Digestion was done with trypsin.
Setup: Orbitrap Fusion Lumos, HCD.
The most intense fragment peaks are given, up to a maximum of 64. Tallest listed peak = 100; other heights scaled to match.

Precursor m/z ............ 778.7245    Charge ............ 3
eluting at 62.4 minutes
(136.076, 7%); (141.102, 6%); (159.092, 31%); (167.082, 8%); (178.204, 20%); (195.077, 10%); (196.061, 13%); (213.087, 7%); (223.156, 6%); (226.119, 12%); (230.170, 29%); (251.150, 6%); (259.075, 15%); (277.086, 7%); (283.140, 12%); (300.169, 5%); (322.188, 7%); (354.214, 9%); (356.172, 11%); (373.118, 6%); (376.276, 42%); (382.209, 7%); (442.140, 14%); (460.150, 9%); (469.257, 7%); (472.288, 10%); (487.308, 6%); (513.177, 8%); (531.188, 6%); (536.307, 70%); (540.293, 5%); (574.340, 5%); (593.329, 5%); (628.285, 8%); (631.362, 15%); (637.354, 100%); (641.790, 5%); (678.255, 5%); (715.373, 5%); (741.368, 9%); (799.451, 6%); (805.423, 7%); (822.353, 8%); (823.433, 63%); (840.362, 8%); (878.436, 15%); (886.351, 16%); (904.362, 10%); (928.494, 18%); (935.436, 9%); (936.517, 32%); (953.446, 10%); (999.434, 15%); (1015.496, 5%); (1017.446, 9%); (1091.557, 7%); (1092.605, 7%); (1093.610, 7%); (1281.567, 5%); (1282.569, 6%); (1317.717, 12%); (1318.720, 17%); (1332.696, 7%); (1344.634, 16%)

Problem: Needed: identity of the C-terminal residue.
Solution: Lysine [K].

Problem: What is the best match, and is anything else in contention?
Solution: {"EM[Oxidation]NSAFAHLPQGVLWTC[Carbamidomethyl]K[TMT6plex]": "secure, 99%"}

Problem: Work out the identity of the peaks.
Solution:
- 376.276: y1 +K[TMT6plex]
- 536.307: y2 +C[Carbamidomethyl]
- 637.354: y3 +T
- 823.433: y4 +W
- 936.517: y5 +L
- 1092.605: y7 +GV
- 1317.717: y9 +PQ
- 277.086: b2 +EM[Oxidation]
- 904.362: b8
- 1017.446: b9 +L
- 805.423: y4-18
- 213.087: b2-64
- 259.075: b2-18
- 373.118: b3-18
- 460.150: b4-18
- 531.188: b5-18
- 678.255: b6-18
- 840.362: b8-64
- 886.351: b8-18
- 953.446: b9-64
- 999.434: b9-18
- 1281.567: b12-18
- 223.156: int(HL-28)
- 226.119: int(PQ)
- 251.150: int(HL)
- 283.140: int(PQG)
- 300.169: int(LW)
- 322.188: int(AHL)
- 356.172: int(FAH)
- 382.209: int(PQGV)
- 469.257: int(FAHL)
- 159.092: W immonium
- 230.170: whole tag
- 1093.610: y7 isotope
- 1282.569: b12-18 isotope
- 1318.720: y9 isotope

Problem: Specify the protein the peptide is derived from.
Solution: UDP-glucuronosyltransferase 3A1 (Ugt3a1, Q3UP75), residues 315 to 332; number of other genes with the same peptide: 1.

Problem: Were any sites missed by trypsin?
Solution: There are none.